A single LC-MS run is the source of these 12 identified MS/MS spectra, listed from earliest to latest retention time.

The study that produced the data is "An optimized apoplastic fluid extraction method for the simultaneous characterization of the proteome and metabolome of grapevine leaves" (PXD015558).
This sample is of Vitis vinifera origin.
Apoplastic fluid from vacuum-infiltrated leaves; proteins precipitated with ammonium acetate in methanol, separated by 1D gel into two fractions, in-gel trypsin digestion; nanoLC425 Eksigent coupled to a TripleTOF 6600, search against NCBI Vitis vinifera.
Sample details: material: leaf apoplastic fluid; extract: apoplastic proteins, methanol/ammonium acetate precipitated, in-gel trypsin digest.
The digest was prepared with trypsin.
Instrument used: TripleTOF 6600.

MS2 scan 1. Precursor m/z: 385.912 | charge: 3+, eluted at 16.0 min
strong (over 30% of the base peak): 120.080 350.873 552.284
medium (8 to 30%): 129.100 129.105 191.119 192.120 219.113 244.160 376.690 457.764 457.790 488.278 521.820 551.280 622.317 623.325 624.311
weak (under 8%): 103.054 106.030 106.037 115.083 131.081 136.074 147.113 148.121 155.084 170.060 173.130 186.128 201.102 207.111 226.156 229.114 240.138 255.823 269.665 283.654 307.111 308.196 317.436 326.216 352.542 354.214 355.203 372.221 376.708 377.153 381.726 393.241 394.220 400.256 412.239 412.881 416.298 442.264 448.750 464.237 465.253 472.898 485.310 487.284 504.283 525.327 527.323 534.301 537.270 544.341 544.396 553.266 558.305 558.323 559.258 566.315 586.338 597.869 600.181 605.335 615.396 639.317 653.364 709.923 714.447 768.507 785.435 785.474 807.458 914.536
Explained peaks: y1 +K 147.11, y3 +LR 416.30, y4 +Q 544.34, y5 +A 615.40, y5^2+ 308.20, y6 +V 714.45, y7 +A 785.47, y7^2+ 393.24, y8 +E 914.54, y8^2+ 457.76, y9^2+ +K 521.82, b4 442.26, y1-H2O 129.10, y4-NH3 527.32, y8-H2O^2+ 448.75, b3-NH3 354.21
Peptide call: LKEAVAQLRK
Estimated confidence: highly likely
Mods: none
Bonds covered: 8 of 9

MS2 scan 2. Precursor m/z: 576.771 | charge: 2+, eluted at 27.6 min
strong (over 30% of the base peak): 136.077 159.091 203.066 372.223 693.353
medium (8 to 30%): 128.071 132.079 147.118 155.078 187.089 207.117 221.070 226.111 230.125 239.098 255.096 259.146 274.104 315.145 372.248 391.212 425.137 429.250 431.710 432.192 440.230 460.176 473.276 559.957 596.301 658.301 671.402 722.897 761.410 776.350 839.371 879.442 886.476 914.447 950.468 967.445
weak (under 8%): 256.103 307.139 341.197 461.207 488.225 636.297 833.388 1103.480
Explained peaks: y1 +K 147.12, y3 +PQ 372.22, y4 +T 473.28, y6 +GY 693.35, y7 +W 879.44, y7^2+ 440.23, y8 +A 950.47, b2 +SD 203.07, b3 +A 274.10, b4 +W 460.18, y7-NH3^2+ 431.71, b3-H2O 256.10, a4 432.19, internal AWG 315.15, imm. Y 136.08, imm. W 159.09
Peptide call: SDAWGYTPQK
Estimated confidence: almost certain
Mods: none
Bonds covered: 6 of 9

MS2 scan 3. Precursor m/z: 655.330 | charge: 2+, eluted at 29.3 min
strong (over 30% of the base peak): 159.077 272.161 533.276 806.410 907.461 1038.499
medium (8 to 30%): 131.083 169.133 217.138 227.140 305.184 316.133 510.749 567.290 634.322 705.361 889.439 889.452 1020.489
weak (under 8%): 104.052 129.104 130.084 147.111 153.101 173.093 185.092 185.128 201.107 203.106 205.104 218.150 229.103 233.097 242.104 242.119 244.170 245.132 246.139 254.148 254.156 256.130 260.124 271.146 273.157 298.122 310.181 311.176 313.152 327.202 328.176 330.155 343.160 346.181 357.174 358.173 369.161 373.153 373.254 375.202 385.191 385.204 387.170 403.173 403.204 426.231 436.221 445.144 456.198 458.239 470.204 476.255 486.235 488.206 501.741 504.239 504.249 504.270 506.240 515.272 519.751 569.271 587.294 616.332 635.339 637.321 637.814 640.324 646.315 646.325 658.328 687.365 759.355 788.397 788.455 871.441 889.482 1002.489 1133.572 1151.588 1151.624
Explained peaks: y1 +K 147.11, y2 +A 218.15, y3 +S 305.18, y4 +M 436.22, y5 +P 533.28, y6 +T 634.32, y7 +A 705.36, y8 +T 806.41, y9 +T 907.46, y10 +M 1038.50, y10^2+ 519.75, y11 +L 1151.59, b2 +SA 159.08, b3 +L 272.16, b4 +M 403.20, b5 +T 504.25, y1-H2O 129.10, y1-NH3 130.08, y5-H2O 515.27, y8-H2O 788.40, y9-H2O 889.44, y10-H2O 1020.49, y10-H2O^2+ 510.75, y11-H2O 1133.57, y11-H2O^2+ 567.29, b3-H2O 254.15, b4-H2O 385.19, b5-H2O 486.24, b6-H2O 587.29, b7-H2O 658.33, a2 131.08, a3 244.17, a4 375.20, a5 476.26, precursor-H2O^2+ 646.33, internal TA 173.09, internal TT-H2O 185.09, internal AL 185.13, internal PM-CO 201.11, internal TT 203.11, internal MT-CO 205.10, internal LM-CO 217.14, internal PM 229.10, internal MT 233.10, internal LM 245.13, internal PMS-H2O 298.12, internal PMS 316.13, internal LMT 346.18, internal PMSA 387.17, imm. M 104.05, internal LM M+1 246.14
Peptide call: SALMTTATPMSAK
Estimated confidence: almost certain
Mods: none
Bonds covered: 11 of 12

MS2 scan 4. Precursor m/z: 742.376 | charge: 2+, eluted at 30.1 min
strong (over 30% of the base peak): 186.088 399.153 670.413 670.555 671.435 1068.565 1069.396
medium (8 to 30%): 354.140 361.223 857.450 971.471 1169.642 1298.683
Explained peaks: y3 +VSR 361.22, y6 +PLV 670.41, y10 1068.57, y11 +T 1169.64, y12 +E 1298.68, b2 +GQ 186.09, b4-NH3 399.15
Peptide call: GQETPGEDPLVVSR
Estimated confidence: highly likely
Mods: none
Bonds covered: 5 of 13

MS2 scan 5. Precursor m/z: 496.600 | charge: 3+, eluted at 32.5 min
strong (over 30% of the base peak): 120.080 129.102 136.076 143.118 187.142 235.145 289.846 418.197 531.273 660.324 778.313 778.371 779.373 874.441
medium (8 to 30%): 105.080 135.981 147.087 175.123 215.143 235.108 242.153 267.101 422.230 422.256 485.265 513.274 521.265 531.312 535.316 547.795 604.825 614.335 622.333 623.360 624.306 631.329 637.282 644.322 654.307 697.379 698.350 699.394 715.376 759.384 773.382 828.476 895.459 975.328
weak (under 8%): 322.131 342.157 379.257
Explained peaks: y1 +R 175.12, y3 +EN 418.20, y4 +L 531.27, y5 +E 660.32, y6 +I 773.38, y7 +T 874.44, b4 513.27, b5 +T 614.34, b6 +T 715.38, b7 +I 828.48, y9-H2O^2+ 547.80, y10-NH3^2+ 604.83, b6-H2O 697.38, a2 235.15, imm. Y 136.08
Peptide call: VYLHTTIELENR
Estimated confidence: highly likely
Lower-ranked matches: VYLHTTLELENR (less likely)
Mods: none
Bonds covered: 7 of 11

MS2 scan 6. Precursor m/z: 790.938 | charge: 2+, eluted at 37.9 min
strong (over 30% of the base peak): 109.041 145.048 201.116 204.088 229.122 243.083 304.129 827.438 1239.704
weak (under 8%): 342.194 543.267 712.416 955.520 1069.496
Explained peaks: y7 712.42, y8 +D 827.44, y9 +Q 955.52, y12 +AVN 1239.70, b2 +EV 229.12, b3 +I 342.19, a2 201.12
Peptide call: EVIAVNQDPLGVQAK
Estimated confidence: highly likely
Mods: none
Bonds covered: 5 of 14

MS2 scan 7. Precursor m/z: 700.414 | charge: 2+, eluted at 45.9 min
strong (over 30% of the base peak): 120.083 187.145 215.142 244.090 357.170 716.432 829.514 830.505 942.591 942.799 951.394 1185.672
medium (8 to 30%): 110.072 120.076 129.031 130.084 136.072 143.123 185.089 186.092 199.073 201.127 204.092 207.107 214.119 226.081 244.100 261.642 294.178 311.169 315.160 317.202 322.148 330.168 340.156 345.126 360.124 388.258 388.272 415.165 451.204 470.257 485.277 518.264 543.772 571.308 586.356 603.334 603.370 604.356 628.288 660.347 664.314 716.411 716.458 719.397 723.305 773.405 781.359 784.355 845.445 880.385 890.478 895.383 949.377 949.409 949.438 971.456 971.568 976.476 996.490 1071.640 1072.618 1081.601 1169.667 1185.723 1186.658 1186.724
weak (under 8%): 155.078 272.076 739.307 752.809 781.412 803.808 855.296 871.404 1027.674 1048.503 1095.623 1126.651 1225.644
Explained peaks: y4 388.26, y6 +TN 603.33, y7 +I 716.43, y8 +I 829.51, y9 +L 942.59, y10 +E 1071.64, y11 +N 1185.67, b2 +TL 215.14, b5 +NEL 571.31, y1-NH3 130.08, y5-NH3 485.28, b3-H2O 311.17, a2 187.15, internal LNE 357.17, internal LNEL 470.26, y8 M+1 830.51, y11 M+1 1186.66
Peptide call: TLNELIITNAGLK
Estimated confidence: almost certain
Mods: none
Bonds covered: 7 of 12

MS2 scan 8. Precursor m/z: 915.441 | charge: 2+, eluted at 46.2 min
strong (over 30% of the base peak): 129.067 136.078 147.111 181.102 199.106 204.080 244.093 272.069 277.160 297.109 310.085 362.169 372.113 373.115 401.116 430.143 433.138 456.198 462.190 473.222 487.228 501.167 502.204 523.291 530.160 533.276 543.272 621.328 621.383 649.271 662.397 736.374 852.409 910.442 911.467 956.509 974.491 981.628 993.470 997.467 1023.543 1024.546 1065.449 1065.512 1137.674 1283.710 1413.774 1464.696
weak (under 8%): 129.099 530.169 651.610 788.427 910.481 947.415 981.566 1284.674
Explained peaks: y1 +K 147.11, y5 621.38, y6 +D 736.37, y8 +SS 910.44, y9 +I 1023.54, y11 +FL 1283.71, y1-H2O 129.10, b2-NH3 272.07, b3-NH3 401.12, b4-NH3 530.16, internal PTY 362.17, imm. Y 136.08, y9 M+1 1024.55
Peptide call: QC(+57.02)EEFLISSDPTYLK
Estimated confidence: highly likely
Mods: carbamidomethylation on C2
Bonds covered: 6 of 14

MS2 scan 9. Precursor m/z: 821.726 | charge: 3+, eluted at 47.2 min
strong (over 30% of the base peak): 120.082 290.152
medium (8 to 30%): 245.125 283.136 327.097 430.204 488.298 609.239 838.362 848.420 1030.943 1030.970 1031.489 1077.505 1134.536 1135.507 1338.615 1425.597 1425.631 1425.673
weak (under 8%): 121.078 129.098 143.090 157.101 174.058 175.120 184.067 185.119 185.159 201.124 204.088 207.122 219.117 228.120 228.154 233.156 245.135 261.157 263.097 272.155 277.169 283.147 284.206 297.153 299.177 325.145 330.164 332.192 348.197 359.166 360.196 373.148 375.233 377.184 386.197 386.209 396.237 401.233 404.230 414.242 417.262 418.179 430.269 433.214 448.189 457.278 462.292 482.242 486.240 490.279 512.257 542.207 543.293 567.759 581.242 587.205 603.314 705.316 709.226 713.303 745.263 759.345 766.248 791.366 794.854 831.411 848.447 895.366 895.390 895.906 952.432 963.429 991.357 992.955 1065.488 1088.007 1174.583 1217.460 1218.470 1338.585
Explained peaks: y1 +R 175.12, y3 +NK 417.26, y4 +A 488.30, y5 +D 603.31, y8 +GST 848.42, y9 +D 963.43, y9^2+ 482.24, y10 +N 1077.51, y11 +G 1134.54, y11^2+ 567.76, y13 +GF 1338.62, y14 +S 1425.63, y14^2+ 713.30, y15^2+ +Y 794.85, y16^2+ +S 838.36, y17^2+ +N 895.39, y20^2+ +SAL 1030.97, b3 +AAF 290.15, b5 +LS 490.28, y8-NH3 831.41, b6-H2O 543.29, internal LS 201.12, internal AF 219.12, internal FL 261.16, internal ALN 299.18, internal FLS 348.20, internal SALN 386.21, imm. F 120.08, y17^2+ M+1 895.91
Peptide call: AAFLSALNSYSGFGNDGSTDANKR
Estimated confidence: almost certain
Mods: none
Bonds covered: 16 of 23

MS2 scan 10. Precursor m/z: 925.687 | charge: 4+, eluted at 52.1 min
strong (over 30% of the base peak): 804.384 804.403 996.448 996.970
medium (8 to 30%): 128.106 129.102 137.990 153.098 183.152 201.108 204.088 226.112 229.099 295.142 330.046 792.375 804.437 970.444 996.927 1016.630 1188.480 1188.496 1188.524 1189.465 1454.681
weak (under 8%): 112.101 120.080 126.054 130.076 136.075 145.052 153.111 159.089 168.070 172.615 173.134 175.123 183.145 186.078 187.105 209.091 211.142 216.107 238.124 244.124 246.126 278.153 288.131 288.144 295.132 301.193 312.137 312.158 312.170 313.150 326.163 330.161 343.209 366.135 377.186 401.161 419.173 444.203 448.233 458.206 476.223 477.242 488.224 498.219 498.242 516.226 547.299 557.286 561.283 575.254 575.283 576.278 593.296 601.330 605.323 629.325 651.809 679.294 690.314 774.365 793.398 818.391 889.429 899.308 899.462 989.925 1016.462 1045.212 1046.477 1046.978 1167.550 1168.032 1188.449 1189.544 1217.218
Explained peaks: y1 +R 175.12, y8 804.40, y10 +PD 1016.46, y18^2+ 996.45, y21^2+ +DKV 1167.55, y26^2+ 1454.68, b2 +LP 211.14, b5 +MTW 629.33, b6 +Y 792.38, b7 +P 889.43, y3-NH3 312.17, y4-NH3^2+ 238.12, y7-NH3 690.31, b6-H2O 774.37, a2 183.15, internal PQS-H2O 295.14, internal PQS 313.15, internal MTW-H2O 401.16, internal MTW 419.17, internal PMTW 516.23, internal WYPQ 575.25, internal PQSYV 575.28, internal PMTWY 679.29, imm. Y 136.08, imm. W 159.09, y21^2+ M+1 1168.03
Peptide call: LPMTWYPQSYVDKVPMTNMNMRPDPASGYPGR
Estimated confidence: highly likely
Mods: none
Bonds covered: 9 of 31

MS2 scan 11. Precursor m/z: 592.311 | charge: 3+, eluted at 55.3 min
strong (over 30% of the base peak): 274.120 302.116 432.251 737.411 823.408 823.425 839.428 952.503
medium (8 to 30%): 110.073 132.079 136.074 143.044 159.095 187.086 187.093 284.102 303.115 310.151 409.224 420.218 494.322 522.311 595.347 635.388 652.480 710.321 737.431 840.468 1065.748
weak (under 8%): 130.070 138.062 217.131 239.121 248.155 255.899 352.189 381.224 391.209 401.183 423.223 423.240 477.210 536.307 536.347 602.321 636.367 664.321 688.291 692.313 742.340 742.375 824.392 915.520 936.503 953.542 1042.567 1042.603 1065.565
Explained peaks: y2 +TK 248.16, y4 +PS 432.25, y6 +FY 742.38, y7 +P 839.43, y7^2+ 420.22, y8 +L 952.50, y9 +I 1065.57, y13^2+ 737.41, b2 +DW 302.12, b3 +V 401.18, b6 +ATH 710.32, b7 +I 823.41, b8 +L 936.50, y3-H2O^2+ 159.10, b2-H2O 284.10, b6-H2O 692.31, a2 274.12, internal ATH 310.15, internal VATH 409.22, internal ATHI 423.24, imm. H 110.07, imm. Y 136.07, b2 M+1 303.12
Peptide call: DWVATHILPFYPSTK
Estimated confidence: almost certain
Mods: none
Bonds covered: 8 of 14

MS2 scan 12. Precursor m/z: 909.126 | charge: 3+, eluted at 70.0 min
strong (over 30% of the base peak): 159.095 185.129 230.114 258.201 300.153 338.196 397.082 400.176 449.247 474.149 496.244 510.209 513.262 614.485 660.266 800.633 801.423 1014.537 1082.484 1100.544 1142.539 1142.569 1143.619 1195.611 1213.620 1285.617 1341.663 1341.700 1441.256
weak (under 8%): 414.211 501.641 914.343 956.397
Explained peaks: y8 1014.54, y10 +GA 1142.57, y11 +A 1213.62, y12 +Q 1341.66, b2 +AI 185.13, b3 +D 300.15, b5 +VN 513.26, b12 1285.62, y11-H2O 1195.61, b5-NH3 496.24, b11-NH3 1082.48, internal GAT 230.11, internal NIGD 400.18, internal WVQ 414.21
Peptide call: AIDVNIGDETAWVQAGATLGELYYR
Estimated confidence: highly likely
Mods: none
Bonds covered: 8 of 24